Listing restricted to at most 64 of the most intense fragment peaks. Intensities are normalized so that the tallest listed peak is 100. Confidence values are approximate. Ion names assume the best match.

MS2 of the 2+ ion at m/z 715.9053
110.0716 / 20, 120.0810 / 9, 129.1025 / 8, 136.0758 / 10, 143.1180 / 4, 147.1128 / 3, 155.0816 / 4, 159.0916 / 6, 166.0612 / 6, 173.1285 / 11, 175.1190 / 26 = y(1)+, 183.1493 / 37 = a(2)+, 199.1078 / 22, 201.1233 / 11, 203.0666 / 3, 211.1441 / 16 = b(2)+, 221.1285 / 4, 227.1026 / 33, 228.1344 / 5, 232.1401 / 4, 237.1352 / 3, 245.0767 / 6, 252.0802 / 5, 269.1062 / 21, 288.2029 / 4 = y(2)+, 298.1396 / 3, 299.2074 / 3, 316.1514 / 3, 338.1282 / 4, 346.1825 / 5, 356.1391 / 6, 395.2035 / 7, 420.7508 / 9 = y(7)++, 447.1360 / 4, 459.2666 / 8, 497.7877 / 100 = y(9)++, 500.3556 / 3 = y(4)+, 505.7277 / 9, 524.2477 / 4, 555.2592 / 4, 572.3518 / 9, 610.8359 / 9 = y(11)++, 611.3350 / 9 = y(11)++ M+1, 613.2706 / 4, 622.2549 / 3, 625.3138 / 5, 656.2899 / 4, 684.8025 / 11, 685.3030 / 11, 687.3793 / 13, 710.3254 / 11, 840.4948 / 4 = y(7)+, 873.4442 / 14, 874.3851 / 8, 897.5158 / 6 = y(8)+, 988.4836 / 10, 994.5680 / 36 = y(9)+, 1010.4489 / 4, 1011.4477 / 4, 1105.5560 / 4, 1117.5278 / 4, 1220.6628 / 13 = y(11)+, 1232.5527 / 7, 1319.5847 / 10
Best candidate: PIPEPGPNEVLLR
P(correct): 99%
Precursor error: +2.2 ppm | Cleavages seen: 7 of 12 | Protein match: Sorbitol dehydrogenase (SORD, Q00796) | Taxon: Homo sapiens | Neutral mass: 1429.796 Da

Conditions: The sample originates from Homo sapiens. The sample: method: Q Exactive, LC-MS/MS. Fragmentation mode: HCD.